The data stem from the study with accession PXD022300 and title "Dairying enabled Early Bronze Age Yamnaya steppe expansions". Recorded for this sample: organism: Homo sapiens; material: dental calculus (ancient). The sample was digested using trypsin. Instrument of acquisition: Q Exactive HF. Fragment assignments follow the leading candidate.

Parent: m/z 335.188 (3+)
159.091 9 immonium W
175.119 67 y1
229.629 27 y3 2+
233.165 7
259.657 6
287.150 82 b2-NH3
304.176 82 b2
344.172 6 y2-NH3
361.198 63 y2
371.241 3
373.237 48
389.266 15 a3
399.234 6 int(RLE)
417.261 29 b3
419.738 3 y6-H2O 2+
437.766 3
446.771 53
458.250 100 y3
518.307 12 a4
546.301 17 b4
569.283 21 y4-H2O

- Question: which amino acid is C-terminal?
  Arginine [R].

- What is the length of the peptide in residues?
  7 residues long.

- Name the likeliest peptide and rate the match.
  FRLEPWR
Confidence: fairly confident, 95%
Close rivals: nothing close

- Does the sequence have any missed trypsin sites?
  Cleavage did not occur after R2; the total is 1.

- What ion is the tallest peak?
  m/z 458.250 = y3; the last 3 residues (PWR), charge 1+.

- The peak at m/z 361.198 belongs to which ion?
  The signal at m/z 361.198 is annotated y2: the last 2 residues (WR), charge 1+.

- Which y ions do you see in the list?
  y1, y2 and y3.